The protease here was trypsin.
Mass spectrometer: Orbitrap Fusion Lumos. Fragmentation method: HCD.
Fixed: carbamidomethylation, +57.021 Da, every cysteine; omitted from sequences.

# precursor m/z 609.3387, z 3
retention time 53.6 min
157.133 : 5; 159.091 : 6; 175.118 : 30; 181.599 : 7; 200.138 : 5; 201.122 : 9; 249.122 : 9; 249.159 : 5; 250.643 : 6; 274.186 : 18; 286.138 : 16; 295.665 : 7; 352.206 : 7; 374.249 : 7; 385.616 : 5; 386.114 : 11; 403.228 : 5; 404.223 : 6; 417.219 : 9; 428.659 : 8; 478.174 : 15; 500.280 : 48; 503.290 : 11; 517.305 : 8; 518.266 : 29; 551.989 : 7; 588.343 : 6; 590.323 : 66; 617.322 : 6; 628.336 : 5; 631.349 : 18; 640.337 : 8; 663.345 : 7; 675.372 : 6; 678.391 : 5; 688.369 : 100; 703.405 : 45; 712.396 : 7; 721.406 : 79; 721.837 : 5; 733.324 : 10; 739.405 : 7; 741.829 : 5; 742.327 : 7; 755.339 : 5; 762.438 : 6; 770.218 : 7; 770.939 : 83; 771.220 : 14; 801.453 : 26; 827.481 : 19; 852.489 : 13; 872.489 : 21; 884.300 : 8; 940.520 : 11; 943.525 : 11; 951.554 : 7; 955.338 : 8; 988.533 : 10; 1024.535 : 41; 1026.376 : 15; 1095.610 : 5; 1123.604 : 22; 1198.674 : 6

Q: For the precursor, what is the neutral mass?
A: It comes to 1824.994 Da, via (m/z − 1.00728) × 3.

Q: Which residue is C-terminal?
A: R, that is, arginine.

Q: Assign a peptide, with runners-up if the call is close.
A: GDLVSRPIGEVLSEAKR, 0.99

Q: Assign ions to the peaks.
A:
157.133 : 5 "?"; 159.091 : 6 "?"; 175.118 : 30 "y1"; 181.599 : 7 "?"; 200.138 : 5 "int. AK"; 201.122 : 9 "int. LS"; 249.122 : 9 "?"; 249.159 : 5 "?"; 250.643 : 6 "?"; 274.186 : 18 "?"; 286.138 : 16 "b3"; 295.665 : 7 "y5^2+"; 352.206 : 7 "y6^2+"; 374.249 : 7 "y3"; 385.616 : 5 "?"; 386.114 : 11 "?"; 403.228 : 5 "?"; 404.223 : 6 "?"; 417.219 : 9 "?"; 428.659 : 8 "?"; 478.174 : 15 "?"; 500.280 : 48 "?"; 503.290 : 11 "y4"; 517.305 : 8 "?"; 518.266 : 29 "?"; 551.989 : 7 "y15^3+"; 588.343 : 6 "?"; 590.323 : 66 "y5"; 617.322 : 6 "?"; 628.336 : 5 "b6"; 631.349 : 18 "?"; 640.337 : 8 "?"; 663.345 : 7 "?"; 675.372 : 6 "?"; 678.391 : 5 "?"; 688.369 : 100 "?"; 703.405 : 45 "y6"; 712.396 : 7 "y13-18^2+"; 721.406 : 79 "y13^2+"; 721.837 : 5 "?"; 733.324 : 10 "?"; 739.405 : 7 "?"; 741.829 : 5 "?"; 742.327 : 7 "?"; 755.339 : 5 "?"; 762.438 : 6 "?"; 770.218 : 7 "?"; 770.939 : 83 "y14^2+"; 771.220 : 14 "?"; 801.453 : 26 "?"; 827.481 : 19 "y15^2+"; 852.489 : 13 "?"; 872.489 : 21 "?"; 884.300 : 8 "?"; 940.520 : 11 "?"; 943.525 : 11 "?"; 951.554 : 7 "?"; 955.338 : 8 "?"; 988.533 : 10 "y9"; 1024.535 : 41 "b10"; 1026.376 : 15 "?"; 1095.610 : 5 "a11"; 1123.604 : 22 "b11"; 1198.674 : 6 "y11"